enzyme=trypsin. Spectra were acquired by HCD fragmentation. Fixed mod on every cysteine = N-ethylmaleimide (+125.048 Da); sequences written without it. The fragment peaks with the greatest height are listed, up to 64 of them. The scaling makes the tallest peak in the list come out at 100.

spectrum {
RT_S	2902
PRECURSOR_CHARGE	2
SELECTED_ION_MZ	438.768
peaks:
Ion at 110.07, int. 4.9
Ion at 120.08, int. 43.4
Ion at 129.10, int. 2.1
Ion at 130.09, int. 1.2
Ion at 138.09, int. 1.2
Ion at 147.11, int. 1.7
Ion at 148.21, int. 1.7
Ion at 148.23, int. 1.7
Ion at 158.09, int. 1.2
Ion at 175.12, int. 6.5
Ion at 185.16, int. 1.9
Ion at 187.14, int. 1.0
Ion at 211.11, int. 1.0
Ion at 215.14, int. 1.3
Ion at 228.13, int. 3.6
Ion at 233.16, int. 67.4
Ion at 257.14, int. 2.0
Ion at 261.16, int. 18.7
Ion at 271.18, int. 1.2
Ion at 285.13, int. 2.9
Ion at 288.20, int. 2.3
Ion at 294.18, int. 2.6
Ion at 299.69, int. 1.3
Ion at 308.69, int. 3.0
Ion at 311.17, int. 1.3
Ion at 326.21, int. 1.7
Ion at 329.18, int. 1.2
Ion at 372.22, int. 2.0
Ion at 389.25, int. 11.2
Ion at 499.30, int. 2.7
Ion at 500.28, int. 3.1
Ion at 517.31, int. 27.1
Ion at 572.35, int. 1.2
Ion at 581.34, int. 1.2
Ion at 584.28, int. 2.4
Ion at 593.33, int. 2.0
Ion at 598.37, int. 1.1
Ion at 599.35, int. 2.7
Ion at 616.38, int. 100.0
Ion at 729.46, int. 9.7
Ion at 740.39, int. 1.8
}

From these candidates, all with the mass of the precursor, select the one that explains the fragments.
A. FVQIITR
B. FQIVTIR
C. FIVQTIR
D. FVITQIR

Choose C, FIVQTIR.

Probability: 0.99
Assigned peaks: 120.08 immonium F, 158.09 y1-NH3, 175.12 y1, 187.14 int(TI-CO), 215.14 int(TI), 228.13 int(VQ), 233.16 a2, 261.16 b2, 271.18 y2-NH3, 288.20 y2, 299.69 y5-H2O(2+), 308.69 y5(2+), 311.17 int(VQT-H2O), 329.18 int(VQT), 372.22 y3-NH3, 389.25 y3, 499.30 y4-H2O, 500.28 y4-NH3, 517.31 y4, 598.37 y5-H2O, 599.35 y5-NH3, 616.38 y5, 729.46 y6